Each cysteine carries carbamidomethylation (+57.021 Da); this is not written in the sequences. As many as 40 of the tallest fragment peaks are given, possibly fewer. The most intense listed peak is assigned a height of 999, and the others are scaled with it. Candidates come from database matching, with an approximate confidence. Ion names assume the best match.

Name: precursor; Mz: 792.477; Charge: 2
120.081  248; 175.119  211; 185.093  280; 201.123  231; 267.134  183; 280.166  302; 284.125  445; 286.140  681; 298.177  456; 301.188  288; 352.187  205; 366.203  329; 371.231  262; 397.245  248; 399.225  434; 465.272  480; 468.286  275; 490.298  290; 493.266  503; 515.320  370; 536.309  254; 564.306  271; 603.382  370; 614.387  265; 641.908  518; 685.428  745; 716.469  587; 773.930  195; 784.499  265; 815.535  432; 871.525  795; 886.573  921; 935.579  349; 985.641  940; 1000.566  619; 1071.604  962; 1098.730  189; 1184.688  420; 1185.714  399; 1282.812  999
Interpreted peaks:
y1 175.119
y4 490.298
y5 603.382
y6 716.469
y7 815.535
y8 886.573
y9 985.641
y10 1098.730
y12 1282.812
y12²⁺ 641.908
b3-H2O 284.125
internal PSI-H2O 280.166
internal PSI 298.177
internal SIVA 371.231
internal VPSI 397.245
Ranking:
* DSVPSIVAVLITLTR (99%)
Mods: none; Explained intensity: 42%; Backbone bonds with an ion: 9 of 14; Measured neutral mass: 1582.939 Da
Another precursor seems to contribute: GIDILAESVAVTLGPK [z=2] - b3 286.140, y3 301.188, b4 399.225, y5 515.320, y6 614.387, y7 685.428, y8 784.499, y9 871.525, y10 1000.566, y11 1071.604, y12 1184.688

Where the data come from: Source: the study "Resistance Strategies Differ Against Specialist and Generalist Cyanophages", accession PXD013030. Sample details: organism: Synechococcus; treatment: cyanophage infection. Enzyme used for proteolysis: trypsin. Fragmentation by HCD; spectra measured on Q Exactive.